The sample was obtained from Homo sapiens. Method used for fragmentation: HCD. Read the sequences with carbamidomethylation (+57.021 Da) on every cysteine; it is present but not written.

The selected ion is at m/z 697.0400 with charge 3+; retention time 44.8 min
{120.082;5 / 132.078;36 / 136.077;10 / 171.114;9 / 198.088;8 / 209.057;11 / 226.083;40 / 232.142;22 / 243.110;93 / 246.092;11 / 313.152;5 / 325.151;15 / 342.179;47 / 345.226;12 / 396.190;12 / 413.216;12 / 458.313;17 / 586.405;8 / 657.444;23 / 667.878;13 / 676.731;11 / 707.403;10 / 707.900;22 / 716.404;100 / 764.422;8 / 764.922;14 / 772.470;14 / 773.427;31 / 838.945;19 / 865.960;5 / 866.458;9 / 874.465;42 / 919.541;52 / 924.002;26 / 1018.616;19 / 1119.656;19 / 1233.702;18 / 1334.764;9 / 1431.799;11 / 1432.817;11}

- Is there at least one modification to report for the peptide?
  No, none.

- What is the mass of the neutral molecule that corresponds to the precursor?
  2088.098 Da, obtained as 3 × (m/z − 1.00728).

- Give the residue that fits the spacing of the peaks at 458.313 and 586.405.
  A residue mass of 128.095, that of lysine (K), matches the observed gap of 128.092.

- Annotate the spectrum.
  458.313,y4+
586.405,y5+ +K
657.444,y6+ +A
772.470,y7+ +D
919.541,y8+ +F
1018.616,y9+ +V
1119.656,y10+ +T
1233.702,y11+ +N
667.878,y12++ +T
1431.799,y13+ +P
716.404,y13++
773.427,y14++ +N
838.945,y15++ +M
874.465,y16++ +A
924.002,y17++ +V
243.110,b2+ +NQ
342.179,b3+ +V
413.216,b4+ +A
171.114,y2-H2O+
707.403,y13-H2O++
764.422,y14-H2O++
865.960,y16-NH3++
226.083,b2-NH3+
325.151,b3-NH3+
396.190,b4-NH3+
246.092,internal MN
313.152,internal NPT
120.082,imm(F)
764.922,y14-H2O++ isotope
866.458,y16-NH3++ isotope

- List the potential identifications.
  NQVAMNPTNTVFDAKRLIG - 90%

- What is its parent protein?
  Heat shock cognate 71 kDa protein (HSPA8, P11142), residues 57 to 75.

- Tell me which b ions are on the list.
  b2, b3 and b4.

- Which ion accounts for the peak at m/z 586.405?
  m/z 586.405 is identified as y5+, representing the last 5 residues (KRLIG), charge 1+.

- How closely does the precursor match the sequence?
  The calculated value is m/z 697.0335, and the resulting error is +9.4 ppm.